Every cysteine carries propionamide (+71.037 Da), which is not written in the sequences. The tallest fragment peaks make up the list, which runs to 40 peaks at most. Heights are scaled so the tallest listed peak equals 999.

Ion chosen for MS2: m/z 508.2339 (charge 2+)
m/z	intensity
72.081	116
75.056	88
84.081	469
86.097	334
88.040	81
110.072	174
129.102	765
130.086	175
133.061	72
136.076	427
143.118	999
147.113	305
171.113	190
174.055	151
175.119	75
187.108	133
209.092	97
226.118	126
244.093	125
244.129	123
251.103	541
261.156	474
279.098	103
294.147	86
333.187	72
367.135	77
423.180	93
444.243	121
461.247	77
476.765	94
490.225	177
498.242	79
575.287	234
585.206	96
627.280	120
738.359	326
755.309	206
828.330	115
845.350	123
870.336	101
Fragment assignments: 147.113: y1, 261.156: y2, 490.225: y4, 627.280: y5, 845.350: y6, 423.180: y6^2, 171.113: b2, 755.309: b6, 129.102: y1-H2O, 130.086: y1-NH3, 244.129: y2-NH3, 828.330: y6-NH3, 143.118: a2, 367.135: internal HND, 585.206: internal W(diox)HND, 84.081: K-NH3 immonium, 86.097: L/I immonium, 88.040: D immonium, 110.072: H immonium
Sequence: GIW(diox)HNDNK - 90%
Share of listed intensity explained: 61%
Backbone bonds with an ion: 5 of 7
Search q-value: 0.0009
Stretches of unproven order: G1-I2, N5-D6

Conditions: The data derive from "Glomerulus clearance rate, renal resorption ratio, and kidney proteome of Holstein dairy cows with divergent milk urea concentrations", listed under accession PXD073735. Organism(s): Bos taurus. Peptides were generated by digestion with trypsin. Tandem mass spectra were obtained on Q Exactive HF.